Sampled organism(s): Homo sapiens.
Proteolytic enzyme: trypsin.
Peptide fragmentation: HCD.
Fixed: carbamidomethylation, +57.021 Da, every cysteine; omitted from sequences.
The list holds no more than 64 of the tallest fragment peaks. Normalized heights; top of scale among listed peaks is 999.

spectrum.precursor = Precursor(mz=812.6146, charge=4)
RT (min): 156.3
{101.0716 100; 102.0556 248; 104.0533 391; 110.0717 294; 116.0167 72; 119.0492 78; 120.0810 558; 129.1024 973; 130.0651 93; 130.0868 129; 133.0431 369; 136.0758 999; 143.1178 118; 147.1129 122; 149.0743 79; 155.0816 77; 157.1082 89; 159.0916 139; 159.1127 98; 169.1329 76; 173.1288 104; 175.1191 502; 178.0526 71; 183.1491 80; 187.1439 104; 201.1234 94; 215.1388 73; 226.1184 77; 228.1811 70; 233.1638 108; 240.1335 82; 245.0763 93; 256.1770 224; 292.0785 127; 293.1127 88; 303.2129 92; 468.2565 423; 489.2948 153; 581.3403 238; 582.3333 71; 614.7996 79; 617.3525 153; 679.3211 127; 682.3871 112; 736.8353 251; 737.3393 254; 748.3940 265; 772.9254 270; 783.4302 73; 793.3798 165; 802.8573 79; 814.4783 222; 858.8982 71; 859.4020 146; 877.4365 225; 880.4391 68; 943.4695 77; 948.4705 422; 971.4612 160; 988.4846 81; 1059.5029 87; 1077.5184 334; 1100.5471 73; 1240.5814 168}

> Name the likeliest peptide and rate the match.
RVPDITECKEEDIMCMYEAEMQWKR (99%)

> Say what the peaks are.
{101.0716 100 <immonium Q>; 102.0556 248 <immonium E>; 104.0533 391 <immonium M>; 110.0717 294 <n/a>; 116.0167 72 <n/a>; 119.0492 78 <n/a>; 120.0810 558 <b2-NH3++>; 129.1024 973 <n/a>; 130.0651 93 <n/a>; 130.0868 129 <n/a>; 133.0431 369 <immonium C(cam)>; 136.0758 999 <immonium Y>; 143.1178 118 <n/a>; 147.1129 122 <n/a>; 149.0743 79 <n/a>; 155.0816 77 <n/a>; 157.1082 89 <y1-H2O>; 159.0916 139 <immonium W>; 159.1127 98 <n/a>; 169.1329 76 <n/a>; 173.1288 104 <n/a>; 175.1191 502 <y1>; 178.0526 71 <n/a>; 183.1491 80 <n/a>; 187.1439 104 <internal IT-CO>; 201.1234 94 <n/a>; 215.1388 73 <internal IT>; 226.1184 77 <b4-NH3++>; 228.1811 70 <a2>; 233.1638 108 <n/a>; 240.1335 82 <n/a>; 245.0763 93 <internal ED>; 256.1770 224 <b2>; 292.0785 127 <internal MC>; 293.1127 88 <internal YE>; 303.2129 92 <y2>; 468.2565 423 <b4>; 489.2948 153 <y3>; 581.3403 238 <b5>; 582.3333 71 <n/a>; 614.7996 79 <b10++>; 617.3525 153 <y4>; 679.3211 127 <b11++>; 682.3871 112 <b6>; 736.8353 251 <b12++>; 737.3393 254 <b12++ isotope>; 748.3940 265 <y5>; 772.9254 270 <n/a>; 783.4302 73 <n/a>; 793.3798 165 <b13++>; 802.8573 79 <n/a>; 814.4783 222 <n/a>; 858.8982 71 <b14++>; 859.4020 146 <n/a>; 877.4365 225 <y6>; 880.4391 68 <n/a>; 943.4695 77 <a8>; 948.4705 422 <y7>; 971.4612 160 <b8>; 988.4846 81 <n/a>; 1059.5029 87 <y8-H2O>; 1077.5184 334 <y8>; 1100.5471 73 <n/a>; 1240.5814 168 <y9>}

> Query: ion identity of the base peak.
At m/z 136.0758: immonium Y, corresponding to the immonium ion of tyrosine.

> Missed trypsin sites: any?
3 altogether: after R1, K9 and K24.

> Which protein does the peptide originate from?
NADH dehydrogenase [ubiquinone] 1 beta subcomplex subunit 10 (NDUFB10, O96000), residues 64 to 88.

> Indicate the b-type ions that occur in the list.
b2, b4, b5, b6, b8, b10, b11, b12, b13 and b14.